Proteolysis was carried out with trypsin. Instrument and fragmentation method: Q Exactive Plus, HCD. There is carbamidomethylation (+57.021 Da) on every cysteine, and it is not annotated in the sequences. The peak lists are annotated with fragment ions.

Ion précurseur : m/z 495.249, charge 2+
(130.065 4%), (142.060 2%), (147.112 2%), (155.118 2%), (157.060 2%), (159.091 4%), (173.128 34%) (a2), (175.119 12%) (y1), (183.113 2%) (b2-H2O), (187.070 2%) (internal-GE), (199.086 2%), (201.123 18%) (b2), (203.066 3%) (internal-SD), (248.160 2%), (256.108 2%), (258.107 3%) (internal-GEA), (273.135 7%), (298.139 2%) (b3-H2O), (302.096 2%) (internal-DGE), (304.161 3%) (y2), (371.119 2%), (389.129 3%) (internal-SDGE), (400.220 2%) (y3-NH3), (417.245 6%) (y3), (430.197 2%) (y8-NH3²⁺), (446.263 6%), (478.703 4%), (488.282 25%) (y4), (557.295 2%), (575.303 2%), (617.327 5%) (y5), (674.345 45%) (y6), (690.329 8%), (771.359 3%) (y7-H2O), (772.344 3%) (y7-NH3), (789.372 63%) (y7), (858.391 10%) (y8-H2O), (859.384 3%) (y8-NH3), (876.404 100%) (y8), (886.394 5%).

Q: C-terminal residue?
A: Residue: arginine (R).

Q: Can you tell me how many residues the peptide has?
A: 9 amino acid residues.

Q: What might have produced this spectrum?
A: ISDGEALER
Confidence: high, 99%

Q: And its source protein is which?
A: Uncharacterized protein (AXG93_2294s1090, A0A176WFB3), residues 120 to 128.

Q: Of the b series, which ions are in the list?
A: b2.

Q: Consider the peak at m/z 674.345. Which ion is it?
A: Peak m/z 674.345 -> y6: the last 6 residues (GEALER), charge 1+.